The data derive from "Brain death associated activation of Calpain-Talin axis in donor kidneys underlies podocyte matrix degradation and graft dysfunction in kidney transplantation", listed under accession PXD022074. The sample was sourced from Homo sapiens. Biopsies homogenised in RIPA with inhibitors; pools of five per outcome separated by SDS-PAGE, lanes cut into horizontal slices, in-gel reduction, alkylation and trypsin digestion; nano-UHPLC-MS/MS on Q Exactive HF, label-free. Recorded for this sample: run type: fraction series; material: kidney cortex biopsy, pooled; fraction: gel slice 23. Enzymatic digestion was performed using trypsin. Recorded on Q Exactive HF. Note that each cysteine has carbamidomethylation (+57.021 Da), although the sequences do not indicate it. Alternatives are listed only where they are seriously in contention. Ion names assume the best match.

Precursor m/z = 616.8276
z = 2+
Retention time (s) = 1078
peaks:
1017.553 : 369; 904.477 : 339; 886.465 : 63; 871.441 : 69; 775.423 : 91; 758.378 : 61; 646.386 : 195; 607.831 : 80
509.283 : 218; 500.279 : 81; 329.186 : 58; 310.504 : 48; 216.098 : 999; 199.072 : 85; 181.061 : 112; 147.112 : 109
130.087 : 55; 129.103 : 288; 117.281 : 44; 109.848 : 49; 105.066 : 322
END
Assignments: y1 at 147.112, y5 at 646.386, y6 at 775.423, y7 at 904.477, y8 at 1017.553, y8^2 at 509.283, b2 at 216.098, b3 at 329.186, y1-H2O at 129.103, y1-NH3 at 130.087, y4-H2O at 500.279, y7-H2O at 886.465, b2-NH3 at 199.072, parent-H2O^2 at 607.831
Match: SQLEEKENKK (confidence 0.99)
Mods: none
Chemical formula: C51H89N15O20
Explained intensity: 81%
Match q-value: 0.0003
Taxon: Homo sapiens
Observed mass: 1231.641 Da
Residues whose order the peaks leave open: S1-Q2, K6-K9